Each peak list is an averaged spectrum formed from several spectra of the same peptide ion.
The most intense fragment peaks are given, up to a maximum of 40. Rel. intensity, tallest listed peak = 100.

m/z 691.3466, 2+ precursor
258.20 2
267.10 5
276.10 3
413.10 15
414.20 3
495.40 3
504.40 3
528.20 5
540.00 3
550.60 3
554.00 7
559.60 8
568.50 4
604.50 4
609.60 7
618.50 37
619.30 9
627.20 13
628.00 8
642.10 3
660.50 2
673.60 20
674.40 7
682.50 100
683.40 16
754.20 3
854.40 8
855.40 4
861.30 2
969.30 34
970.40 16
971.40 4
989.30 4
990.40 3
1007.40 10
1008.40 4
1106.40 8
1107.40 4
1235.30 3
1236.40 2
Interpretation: VFQPRPEDHEK
Confidence in the match: 0.99
Could also be: none in contention
Organism: Rattus norvegicus
Peaks accounted for:
276.10,y2
413.10,y3
528.20,y4
754.20,y6
1007.40,y8
854.40,b7
969.30,b8
1106.40,b9
618.50,b10^2
989.30,y8-H2O
682.50,precursor-H2O^2
414.20,y3+i
855.40,b7+i
970.40,b8+i
1008.40,y8+i
1107.40,b9+i

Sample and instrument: This sample is of Rattus norvegicus origin. Method used for fragmentation: CID. Fragments were measured at unit resolution, so match them within 0.5 m/z.